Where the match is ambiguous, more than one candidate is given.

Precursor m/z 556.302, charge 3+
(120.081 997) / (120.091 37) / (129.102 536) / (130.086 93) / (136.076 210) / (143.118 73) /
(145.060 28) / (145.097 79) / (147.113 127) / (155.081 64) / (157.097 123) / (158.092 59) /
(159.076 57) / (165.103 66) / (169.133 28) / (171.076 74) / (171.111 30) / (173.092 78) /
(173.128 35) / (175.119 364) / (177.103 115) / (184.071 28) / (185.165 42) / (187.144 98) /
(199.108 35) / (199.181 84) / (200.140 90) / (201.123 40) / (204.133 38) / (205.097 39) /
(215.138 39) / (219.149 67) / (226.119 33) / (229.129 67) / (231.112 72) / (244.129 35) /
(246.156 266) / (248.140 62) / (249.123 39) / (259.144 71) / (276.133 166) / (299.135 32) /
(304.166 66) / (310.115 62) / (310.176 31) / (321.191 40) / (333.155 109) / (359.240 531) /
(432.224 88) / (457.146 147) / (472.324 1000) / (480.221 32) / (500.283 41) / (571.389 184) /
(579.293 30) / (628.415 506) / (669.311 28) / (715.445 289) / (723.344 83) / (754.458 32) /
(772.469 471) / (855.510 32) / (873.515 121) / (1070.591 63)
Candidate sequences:
  VGFQFSGATGSGVLIAR | 99%
Backbone bonds with an ion: 14 of 16 | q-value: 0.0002 | Protein's organism: Verticillium dahliae | Neutral mass: 1665.884 Da | Order taken from the database: V1-G2, S6-G7
Explained peaks: 120.081 -> imm(F), 129.102 -> a2, 145.060 -> int. SG, 145.097 -> int. AT-CO, 155.081 -> int. AT-H2O, 157.097 -> b2, 158.092 -> y1-NH3, 159.076 -> int. TG, 173.092 -> int. AT, 175.119 -> y1, 177.103 -> int. GF-CO, 205.097 -> int. GF, 226.119 -> int. SGV-H2O, 229.129 -> y2-NH3, 244.129 -> int. SGV, 246.156 -> y2, 248.140 -> int. FQ-CO, 276.133 -> int. FQ, 304.166 -> b3, 333.155 -> int. GFQ, 359.240 -> y3, 432.224 -> b4, 472.324 -> y4, 480.221 -> int. GFQF, 571.389 -> y5, 579.293 -> b5, 628.415 -> y6, 715.445 -> y7, 723.344 -> b7, 754.458 -> y8-H2O, 772.469 -> y8, 855.510 -> y9-H2O, 873.515 -> y9, 1070.591 -> y12-H2O

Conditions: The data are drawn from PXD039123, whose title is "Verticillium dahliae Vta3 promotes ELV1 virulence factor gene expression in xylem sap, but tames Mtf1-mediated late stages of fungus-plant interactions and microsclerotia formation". The sample was taken from Verticillium dahliae JR2. Protein cleavage by trypsin. Measured on Q Exactive HF. Where isotope peaks gave a fragment's charge, it was converted to its singly charged m/z.